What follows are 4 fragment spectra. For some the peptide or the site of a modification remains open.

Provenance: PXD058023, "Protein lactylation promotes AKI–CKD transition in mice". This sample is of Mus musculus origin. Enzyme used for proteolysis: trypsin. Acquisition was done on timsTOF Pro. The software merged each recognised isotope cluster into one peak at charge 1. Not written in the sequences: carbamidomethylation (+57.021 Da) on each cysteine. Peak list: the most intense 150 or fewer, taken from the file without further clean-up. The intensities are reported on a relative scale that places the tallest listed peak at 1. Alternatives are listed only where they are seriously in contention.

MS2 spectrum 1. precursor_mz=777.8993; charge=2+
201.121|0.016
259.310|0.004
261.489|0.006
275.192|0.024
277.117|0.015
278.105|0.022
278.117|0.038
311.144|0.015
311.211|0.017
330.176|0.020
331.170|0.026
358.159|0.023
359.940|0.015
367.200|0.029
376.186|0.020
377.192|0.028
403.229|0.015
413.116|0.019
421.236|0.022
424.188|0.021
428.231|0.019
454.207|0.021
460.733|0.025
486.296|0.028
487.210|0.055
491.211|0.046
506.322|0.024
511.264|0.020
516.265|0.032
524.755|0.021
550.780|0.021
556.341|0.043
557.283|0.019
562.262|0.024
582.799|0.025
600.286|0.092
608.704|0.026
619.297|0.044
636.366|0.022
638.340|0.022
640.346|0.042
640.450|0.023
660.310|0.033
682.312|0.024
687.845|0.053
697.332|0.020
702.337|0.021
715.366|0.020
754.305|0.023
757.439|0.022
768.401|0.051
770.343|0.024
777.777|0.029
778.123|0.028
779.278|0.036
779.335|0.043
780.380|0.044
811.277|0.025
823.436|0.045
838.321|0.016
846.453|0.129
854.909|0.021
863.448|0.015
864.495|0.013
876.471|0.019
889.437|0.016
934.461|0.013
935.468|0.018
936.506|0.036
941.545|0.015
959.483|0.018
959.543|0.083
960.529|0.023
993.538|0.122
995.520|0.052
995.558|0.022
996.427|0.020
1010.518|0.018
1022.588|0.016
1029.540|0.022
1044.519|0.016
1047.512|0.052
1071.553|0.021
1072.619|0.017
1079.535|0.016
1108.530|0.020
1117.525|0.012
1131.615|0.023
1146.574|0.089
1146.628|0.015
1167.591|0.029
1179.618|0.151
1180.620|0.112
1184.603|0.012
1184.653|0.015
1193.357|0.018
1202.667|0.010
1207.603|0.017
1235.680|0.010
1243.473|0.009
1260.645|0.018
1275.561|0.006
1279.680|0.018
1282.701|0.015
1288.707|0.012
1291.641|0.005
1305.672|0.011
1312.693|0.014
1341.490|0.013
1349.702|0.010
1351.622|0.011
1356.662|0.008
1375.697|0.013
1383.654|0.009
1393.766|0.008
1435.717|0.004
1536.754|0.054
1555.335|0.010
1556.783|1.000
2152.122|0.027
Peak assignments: [(367.200, "y3 +GYK"), (823.436, "y6 +NK(+86.04)Q"), (936.506, "y7 +L"), (993.538, "y8 +G"), (1179.618, "y9 +W"), (277.117, "b2 +EF"), (376.186, "b3 +V"), (562.262, "b4 +W"), (619.297, "b5 +G"), (1180.620, "y9 isotope")]
Peptide: EFVWGLNK(+86.04)QGYK 25%; EFVWGLNKQGYK(+86.04) 15%; other 60%
The site of the modification is ambiguous.
Neutral mass: 1553.784 Da

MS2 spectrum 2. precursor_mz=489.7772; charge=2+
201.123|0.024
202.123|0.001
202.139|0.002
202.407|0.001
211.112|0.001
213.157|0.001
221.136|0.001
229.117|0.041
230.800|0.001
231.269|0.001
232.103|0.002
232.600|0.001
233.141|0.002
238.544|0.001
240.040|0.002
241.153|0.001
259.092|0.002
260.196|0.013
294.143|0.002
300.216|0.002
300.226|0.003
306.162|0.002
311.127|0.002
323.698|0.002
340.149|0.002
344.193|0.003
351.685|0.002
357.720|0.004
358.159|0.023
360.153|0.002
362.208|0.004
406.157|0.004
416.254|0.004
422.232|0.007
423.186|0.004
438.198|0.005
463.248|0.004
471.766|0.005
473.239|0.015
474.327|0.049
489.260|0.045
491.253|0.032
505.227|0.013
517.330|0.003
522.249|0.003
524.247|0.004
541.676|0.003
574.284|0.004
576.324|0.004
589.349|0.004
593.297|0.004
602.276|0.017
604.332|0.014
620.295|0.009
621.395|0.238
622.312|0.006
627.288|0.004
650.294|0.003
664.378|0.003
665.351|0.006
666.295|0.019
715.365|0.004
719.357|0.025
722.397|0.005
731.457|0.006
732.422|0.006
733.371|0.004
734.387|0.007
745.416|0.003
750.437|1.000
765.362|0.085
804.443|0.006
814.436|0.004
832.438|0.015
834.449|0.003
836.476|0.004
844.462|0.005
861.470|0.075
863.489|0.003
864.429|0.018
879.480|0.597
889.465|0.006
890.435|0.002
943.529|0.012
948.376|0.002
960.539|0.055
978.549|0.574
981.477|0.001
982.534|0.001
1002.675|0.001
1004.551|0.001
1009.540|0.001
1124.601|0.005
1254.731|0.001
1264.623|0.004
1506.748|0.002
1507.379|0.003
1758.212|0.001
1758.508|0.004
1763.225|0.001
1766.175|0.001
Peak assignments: [(260.196, "y2 +LK"), (474.327, "y3 +K(+86.04)"), (621.395, "y4 +F"), (750.437, "y5 +E"), (879.480, "y6 +E"), (229.117, "b2 +VE"), (358.159, "b3 +E"), (505.227, "b4 +F"), (719.357, "b5 +K(+86.04)"), (832.438, "b6 +L"), (732.422, "y5-H2O"), (861.470, "y6-H2O"), (340.149, "b3-H2O"), (814.436, "b6-H2O"), (201.123, "a2"), (804.443, "a6"), (978.549, "p"), (259.092, "int EE"), (362.208, "int FK(+86.04)"), (406.157, "int EEF"), (604.332, "int EFK(+86.04)L")]
Peptide: VEEFK(+86.04)LK 90%
PTMs: hydroxyisobutyrylation on K5 | Precursor error: -3.6 ppm | Intensity explained: 84% | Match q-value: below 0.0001 | Neutral mass: 977.540 Da

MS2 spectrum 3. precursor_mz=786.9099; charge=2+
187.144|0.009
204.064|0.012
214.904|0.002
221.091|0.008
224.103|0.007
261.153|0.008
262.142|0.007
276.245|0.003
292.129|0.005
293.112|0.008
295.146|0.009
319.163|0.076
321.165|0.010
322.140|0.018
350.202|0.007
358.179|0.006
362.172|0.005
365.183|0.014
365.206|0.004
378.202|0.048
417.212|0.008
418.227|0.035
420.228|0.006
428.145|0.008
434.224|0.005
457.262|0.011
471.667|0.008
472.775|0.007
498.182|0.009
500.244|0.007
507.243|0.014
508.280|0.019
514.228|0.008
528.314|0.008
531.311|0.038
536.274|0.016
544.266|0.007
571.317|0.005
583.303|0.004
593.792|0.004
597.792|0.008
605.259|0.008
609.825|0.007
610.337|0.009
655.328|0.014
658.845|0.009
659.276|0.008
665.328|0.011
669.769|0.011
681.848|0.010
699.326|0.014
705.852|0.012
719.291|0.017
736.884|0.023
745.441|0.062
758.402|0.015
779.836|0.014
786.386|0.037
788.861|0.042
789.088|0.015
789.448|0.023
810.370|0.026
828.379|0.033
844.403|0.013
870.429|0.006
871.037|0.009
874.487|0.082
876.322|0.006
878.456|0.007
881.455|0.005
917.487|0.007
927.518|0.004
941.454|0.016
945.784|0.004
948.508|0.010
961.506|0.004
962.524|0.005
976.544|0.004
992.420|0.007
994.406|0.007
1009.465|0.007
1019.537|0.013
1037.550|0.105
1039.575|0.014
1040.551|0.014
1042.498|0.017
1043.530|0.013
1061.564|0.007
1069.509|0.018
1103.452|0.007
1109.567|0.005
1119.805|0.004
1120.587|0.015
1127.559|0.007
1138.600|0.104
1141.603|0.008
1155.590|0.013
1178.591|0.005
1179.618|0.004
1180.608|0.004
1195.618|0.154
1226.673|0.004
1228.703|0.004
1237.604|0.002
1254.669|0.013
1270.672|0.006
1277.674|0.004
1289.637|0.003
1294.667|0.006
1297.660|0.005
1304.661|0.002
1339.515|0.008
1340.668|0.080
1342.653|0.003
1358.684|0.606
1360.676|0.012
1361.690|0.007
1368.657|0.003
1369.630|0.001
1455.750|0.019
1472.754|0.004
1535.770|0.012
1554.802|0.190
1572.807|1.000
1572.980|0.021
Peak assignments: [(262.142, "y2 +DK"), (319.163, "y3 +G"), (418.227, "y4 +V"), (531.311, "y5 +I"), (745.441, "y6 +K(+86.04)"), (874.487, "y7 +E"), (1037.550, "y8 +Y"), (1138.600, "y9 +T"), (1195.618, "y10 +G"), (1358.684, "y11 +Y"), (378.202, "b3 +TLY"), (536.274, "b5 +GT"), (699.326, "b6 +Y"), (828.379, "b7 +E"), (1042.498, "b8 +K(+86.04)"), (1155.590, "b9 +I"), (1254.669, "b10 +V"), (1019.537, "y8-H2O"), (1120.587, "y9-H2O"), (1178.591, "y10-NH3"), (1340.668, "y11-H2O"), (417.212, "b4-H2O"), (810.370, "b7-H2O"), (1294.667, "b11-NH3"), (187.144, "a2"), (350.202, "a3"), (1226.673, "a10"), (1572.807, "p"), (221.091, "int YG"), (293.112, "int YE"), (322.140, "int YGT"), (457.262, "int EK(+86.04)I"), (507.243, "int YEK(+86.04)")]
Peptide: TLYGTYEK(+86.04)IVGDK 90%
PTMs: hydroxyisobutyrylation on K8 | Precursor error: -1.9 ppm | Intensity explained: 72% | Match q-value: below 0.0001 | Neutral mass: 1571.805 Da

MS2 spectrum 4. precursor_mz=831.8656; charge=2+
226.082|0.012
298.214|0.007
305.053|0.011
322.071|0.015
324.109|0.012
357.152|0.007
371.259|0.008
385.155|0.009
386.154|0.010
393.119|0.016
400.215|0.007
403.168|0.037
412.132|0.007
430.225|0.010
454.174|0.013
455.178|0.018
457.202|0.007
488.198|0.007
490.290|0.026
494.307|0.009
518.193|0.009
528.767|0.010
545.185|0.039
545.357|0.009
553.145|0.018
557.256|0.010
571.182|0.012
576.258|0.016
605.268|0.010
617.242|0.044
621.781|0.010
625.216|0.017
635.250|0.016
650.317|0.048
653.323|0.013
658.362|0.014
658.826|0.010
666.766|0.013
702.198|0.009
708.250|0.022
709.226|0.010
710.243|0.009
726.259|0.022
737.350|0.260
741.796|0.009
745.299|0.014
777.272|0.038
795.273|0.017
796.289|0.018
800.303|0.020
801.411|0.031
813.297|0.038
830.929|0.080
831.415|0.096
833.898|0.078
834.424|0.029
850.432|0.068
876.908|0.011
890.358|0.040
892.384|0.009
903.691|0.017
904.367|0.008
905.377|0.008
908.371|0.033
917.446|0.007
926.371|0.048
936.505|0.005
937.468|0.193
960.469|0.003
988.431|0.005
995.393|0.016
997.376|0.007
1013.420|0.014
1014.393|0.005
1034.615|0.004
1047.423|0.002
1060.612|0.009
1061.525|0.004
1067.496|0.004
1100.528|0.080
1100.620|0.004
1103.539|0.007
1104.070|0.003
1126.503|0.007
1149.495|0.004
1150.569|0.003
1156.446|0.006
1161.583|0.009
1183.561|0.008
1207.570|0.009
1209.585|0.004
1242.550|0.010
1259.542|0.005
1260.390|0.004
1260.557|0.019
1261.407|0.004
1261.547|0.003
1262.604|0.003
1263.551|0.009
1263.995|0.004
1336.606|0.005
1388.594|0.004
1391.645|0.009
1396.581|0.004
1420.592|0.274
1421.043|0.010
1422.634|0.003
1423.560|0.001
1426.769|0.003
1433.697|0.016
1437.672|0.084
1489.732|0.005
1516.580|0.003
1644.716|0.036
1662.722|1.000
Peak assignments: [(490.290, "y3 +K(+86.04)EK"), (650.317, "y4 +C"), (737.350, "y5 +S"), (850.432, "y6 +I"), (937.468, "y7 +S"), (1100.528, "y8 +Y"), (1260.557, "y9 +C"), (1420.592, "y10 +C"), (403.168, "b3 +EIC"), (726.259, "b5 +CY"), (813.297, "b6 +S"), (926.371, "b7 +I"), (1013.420, "b8 +S"), (1242.550, "y9-H2O"), (621.781, "y9-H2O^2+"), (385.155, "b3-H2O"), (545.185, "b4-H2O"), (708.250, "b5-H2O"), (795.273, "b6-H2O"), (908.371, "b7-H2O"), (995.393, "b8-H2O"), (1662.722, "p")]
Peptide: EICCYSISCK(+86.04)EK 90%
PTMs: hydroxyisobutyrylation on K10 | Precursor error: +4.0 ppm | Intensity explained: 64% | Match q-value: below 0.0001 | Neutral mass: 1661.717 Da